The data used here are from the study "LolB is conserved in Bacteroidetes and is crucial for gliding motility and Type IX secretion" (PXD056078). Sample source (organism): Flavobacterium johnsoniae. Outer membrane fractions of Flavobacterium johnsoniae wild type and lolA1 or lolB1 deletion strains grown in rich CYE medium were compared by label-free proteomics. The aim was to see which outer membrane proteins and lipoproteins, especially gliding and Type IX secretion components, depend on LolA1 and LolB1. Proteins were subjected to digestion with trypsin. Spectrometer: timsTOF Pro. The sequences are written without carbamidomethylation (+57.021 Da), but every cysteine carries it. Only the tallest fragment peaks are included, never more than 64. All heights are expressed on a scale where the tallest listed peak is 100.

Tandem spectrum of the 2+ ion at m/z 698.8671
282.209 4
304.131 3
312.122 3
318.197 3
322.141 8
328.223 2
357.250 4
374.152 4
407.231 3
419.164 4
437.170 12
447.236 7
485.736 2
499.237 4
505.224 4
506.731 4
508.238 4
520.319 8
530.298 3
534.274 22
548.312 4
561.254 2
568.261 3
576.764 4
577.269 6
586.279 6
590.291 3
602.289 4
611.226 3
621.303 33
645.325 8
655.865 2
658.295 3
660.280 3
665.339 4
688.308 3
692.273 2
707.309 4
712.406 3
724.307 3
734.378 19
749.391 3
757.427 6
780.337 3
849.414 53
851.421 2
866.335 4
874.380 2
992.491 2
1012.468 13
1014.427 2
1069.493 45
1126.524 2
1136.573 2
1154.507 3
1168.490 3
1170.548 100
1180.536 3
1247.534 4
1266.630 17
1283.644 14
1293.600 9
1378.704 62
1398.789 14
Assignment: LLTGYDLSSWNK [90%]
Intensity explained: 62%
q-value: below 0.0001
Protein match: Ferrichrome-iron receptor (BKM63_15575, A0A1J7CN82)
Protein positions: 383-394
Species: Flavobacterium johnsoniae
Identified fragments: internal-TGY-18 = 304.131, internal-TGY = 322.141, b3 = 328.223, internal-TGYD = 437.170, y3 = 447.236, y8^2 = 506.731, a5 = 520.319, b5-18 = 530.298, y4 = 534.274, b5 = 548.312, y10-18^2 = 576.764, y10-17^2 = 577.269, y5 = 621.303, b6-18 = 645.325, y6 = 734.378, y7 = 849.414, y8 = 1012.468, y9 = 1069.493, b10 = 1136.573, y10 = 1170.548, y11 = 1283.644